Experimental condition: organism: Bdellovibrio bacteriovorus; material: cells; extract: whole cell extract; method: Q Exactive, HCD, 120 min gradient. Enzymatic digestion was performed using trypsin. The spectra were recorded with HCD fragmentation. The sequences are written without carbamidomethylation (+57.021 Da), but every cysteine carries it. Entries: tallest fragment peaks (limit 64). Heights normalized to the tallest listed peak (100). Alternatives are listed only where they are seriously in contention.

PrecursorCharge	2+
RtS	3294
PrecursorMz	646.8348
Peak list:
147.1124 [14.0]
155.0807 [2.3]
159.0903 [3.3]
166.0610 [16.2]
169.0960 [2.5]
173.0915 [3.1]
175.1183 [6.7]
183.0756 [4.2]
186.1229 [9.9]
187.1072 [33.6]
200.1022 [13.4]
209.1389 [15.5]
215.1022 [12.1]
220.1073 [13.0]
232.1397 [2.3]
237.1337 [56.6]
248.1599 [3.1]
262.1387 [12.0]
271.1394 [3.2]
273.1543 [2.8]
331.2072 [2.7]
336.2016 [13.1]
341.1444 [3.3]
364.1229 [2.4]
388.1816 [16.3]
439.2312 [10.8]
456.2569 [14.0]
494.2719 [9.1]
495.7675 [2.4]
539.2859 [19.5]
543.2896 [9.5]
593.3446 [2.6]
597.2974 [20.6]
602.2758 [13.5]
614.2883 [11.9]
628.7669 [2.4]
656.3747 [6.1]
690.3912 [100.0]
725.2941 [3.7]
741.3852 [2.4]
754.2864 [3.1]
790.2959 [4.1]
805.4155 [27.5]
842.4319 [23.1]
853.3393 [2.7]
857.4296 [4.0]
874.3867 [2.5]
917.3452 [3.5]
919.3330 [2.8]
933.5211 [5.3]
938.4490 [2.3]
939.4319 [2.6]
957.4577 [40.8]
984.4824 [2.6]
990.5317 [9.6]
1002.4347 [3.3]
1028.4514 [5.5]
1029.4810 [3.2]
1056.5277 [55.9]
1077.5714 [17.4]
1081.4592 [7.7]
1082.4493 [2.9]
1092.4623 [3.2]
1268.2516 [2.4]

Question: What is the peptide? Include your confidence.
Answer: VHVDGELSPPSR, probability 99%

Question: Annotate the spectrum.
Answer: y1+ at 175.12, a2+ at 209.14, b2+ at 237.13, b3+ at 336.20, y4-NH3+ at 439.23, y4+ at 456.26, y5+ at 543.29, y11++ at 597.30, y6+ at 656.37, y8+ at 842.43, y9+ at 957.46, y10+ at 1056.53

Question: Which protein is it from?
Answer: AAA family ATPase (AZI87_07965, A0A161PFA4, Bdellovibrio bacteriovorus), residues 203 to 214 (shared; other genes: 2).

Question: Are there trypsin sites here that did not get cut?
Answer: Missed cleavages: none.

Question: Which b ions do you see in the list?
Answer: b2 and b3.